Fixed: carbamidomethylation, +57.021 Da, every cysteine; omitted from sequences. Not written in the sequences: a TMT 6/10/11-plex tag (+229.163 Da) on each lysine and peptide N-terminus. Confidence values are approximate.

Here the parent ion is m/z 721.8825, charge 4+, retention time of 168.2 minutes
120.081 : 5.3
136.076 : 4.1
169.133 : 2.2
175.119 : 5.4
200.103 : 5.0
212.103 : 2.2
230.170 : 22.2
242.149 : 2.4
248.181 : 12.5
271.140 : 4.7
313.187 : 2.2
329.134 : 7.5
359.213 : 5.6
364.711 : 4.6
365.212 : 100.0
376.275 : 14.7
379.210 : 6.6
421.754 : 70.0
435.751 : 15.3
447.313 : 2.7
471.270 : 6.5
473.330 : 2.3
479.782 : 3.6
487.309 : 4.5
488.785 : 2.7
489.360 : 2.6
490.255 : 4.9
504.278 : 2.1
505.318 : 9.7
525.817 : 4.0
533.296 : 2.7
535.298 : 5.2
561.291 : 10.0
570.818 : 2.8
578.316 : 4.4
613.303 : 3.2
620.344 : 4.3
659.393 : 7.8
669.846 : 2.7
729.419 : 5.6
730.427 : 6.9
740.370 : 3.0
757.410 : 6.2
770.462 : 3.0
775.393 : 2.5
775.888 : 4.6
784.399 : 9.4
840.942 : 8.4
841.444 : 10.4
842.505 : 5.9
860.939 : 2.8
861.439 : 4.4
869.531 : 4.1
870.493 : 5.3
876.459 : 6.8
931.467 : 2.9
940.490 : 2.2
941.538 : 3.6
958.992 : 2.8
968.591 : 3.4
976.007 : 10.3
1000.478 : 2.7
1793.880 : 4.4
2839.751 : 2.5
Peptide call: EMAM[+15.9949]LIAQALQTINYGRDDEK
Match confidence: 99%
Mods: oxidation on M4
Elemental formula: C118[13C]8H208N30[15N]2O40S2
Intensity explained: 33%
Backbone bonds with an ion: 13 of 20
Precursor neutral mass: 2883.501 Da
Residues whose order the peaks leave open: M4-I6, Q11-T12, N14-D18
Peak annotations:
- 376.275: y1
- 505.318: y2
- 620.344: y3
- 613.303: y8²⁺
- 669.846: y9²⁺
- 784.399: y11²⁺
- 840.942: y12²⁺
- 876.459: y13²⁺
- 940.490: y14²⁺
- 976.007: y15²⁺
- 359.213: b1
- 490.255: b2
- 561.291: b3
- 487.309: y2-H2O
- 931.467: y6-NH3
- 775.393: y11-H2O²⁺
- 775.888: y11-NH3²⁺
- 757.410: b5-CH4SO
- 870.493: b6-CH4SO
- 941.538: b7-CH4SO
- 533.296: a3
- 271.140: int(AQA)
- 313.187: int(IAQ)
- 136.076: Imm-Y
- 230.170: intact tag
- 841.444: y12²⁺+i

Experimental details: The analysed material came from Homo sapiens. Conditions of this sample: material: lung tissue; clinical group: never-smoker lung adenocarcinoma without EGFR or ALK alteration; extract: tryptic peptides, high-pH reversed-phase fraction, global proteome; fraction: 5. Proteins were subjected to digestion with trypsin. MS instrument: Q Exactive | fragmentation: HCD.